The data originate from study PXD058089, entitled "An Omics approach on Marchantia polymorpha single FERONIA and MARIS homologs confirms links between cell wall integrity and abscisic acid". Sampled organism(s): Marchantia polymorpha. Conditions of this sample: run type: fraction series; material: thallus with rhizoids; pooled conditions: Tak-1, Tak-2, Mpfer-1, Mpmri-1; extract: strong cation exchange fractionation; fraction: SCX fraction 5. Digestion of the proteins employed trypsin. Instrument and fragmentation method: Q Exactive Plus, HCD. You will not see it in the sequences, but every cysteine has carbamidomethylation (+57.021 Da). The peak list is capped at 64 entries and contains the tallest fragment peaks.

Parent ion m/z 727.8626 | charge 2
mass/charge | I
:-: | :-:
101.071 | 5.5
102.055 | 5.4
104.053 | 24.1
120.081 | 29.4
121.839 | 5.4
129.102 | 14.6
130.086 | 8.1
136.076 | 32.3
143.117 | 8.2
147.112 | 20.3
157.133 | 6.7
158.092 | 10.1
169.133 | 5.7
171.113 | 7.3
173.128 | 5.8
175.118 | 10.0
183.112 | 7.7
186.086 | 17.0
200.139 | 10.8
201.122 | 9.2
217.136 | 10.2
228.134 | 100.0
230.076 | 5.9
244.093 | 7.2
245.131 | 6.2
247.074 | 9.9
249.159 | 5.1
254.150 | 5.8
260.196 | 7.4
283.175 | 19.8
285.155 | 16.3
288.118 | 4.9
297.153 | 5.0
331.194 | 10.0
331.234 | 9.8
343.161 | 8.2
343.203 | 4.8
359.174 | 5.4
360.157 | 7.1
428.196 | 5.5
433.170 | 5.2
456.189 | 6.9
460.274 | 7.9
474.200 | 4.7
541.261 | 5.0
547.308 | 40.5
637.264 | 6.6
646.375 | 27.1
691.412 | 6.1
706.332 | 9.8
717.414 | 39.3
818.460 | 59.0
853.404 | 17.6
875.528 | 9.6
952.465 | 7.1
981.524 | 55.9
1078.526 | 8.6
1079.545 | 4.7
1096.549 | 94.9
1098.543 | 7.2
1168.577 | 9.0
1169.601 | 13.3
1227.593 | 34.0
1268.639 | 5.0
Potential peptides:
1) GGLMDYTAVSEALK | secure
PTMs: none
Formula: C63H103N15O22S
Bonds covered: 11 of 13
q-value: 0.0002
Taxon: Marchantia polymorpha
Residues whose order the peaks leave open: G1-L3
Matched peaks:
- 102.055: immonium E
- 104.053: immonium M
- 129.102: y1-H2O
- 130.086: y1-NH3
- 136.076: immonium Y
- 143.117: int(GL-CO)
- 147.112: y1
- 171.113: int(GL)
- 200.139: a3
- 217.136: int(LM-CO)
- 228.134: b3
- 245.131: int(LM)
- 247.074: int(MD)
- 260.196: y2
- 288.118: int(SEA)
- 331.234: y3
- 359.174: b4
- 360.157: int(LMD)
- 456.189: b5-H2O
- 460.274: y4
- 474.200: b5
- 547.308: y5
- 637.264: b6
- 646.375: y6
- 717.414: y7
- 818.460: y8
- 981.524: y9
- 1096.549: y10
- 1227.593: y11